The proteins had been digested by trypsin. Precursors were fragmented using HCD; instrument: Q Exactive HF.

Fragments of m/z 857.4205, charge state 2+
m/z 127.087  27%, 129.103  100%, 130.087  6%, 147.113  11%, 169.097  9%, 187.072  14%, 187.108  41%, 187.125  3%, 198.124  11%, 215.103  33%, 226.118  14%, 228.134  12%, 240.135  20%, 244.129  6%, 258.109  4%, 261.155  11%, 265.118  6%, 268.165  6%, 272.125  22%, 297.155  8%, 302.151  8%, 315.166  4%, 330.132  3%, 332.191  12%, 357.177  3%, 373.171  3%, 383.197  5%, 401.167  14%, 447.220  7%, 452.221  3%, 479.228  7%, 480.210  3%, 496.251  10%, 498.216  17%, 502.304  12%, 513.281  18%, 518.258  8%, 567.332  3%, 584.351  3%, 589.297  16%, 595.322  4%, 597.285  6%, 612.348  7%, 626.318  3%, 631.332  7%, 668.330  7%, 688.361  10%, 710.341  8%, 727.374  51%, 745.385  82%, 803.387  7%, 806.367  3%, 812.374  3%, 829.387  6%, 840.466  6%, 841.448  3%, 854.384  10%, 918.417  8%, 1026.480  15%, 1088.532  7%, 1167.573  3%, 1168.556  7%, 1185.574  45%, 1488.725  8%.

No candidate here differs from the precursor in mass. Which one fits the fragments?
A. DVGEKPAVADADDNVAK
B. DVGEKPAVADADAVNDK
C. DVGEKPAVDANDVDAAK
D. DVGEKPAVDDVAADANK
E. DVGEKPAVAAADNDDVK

D
Matched b and y ion counts: 9 for A, 9 for B, 9 for C, 16 for D and 8 for E.

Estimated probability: 99%
Interpreted peaks:
129.103 → y1-18
130.087 → y1-17
147.113 → y1
187.108 → a2
215.103 → b2
244.129 → a3
258.109 → int. AAD
261.155 → y2
268.165 → int. PAV
272.125 → b3
315.166 → y3-17
330.132 → int. VDD
332.191 → y3
357.177 → int. DVAA
373.171 → a4
401.167 → b4
447.220 → y4
518.258 → y5
589.297 → y6
597.285 → int. PAVDDV
626.318 → b6
688.361 → y7
803.387 → y8
918.417 → y9
1026.480 → b10
1088.532 → y11
1167.573 → y12-18
1168.556 → y12-17
1185.574 → y12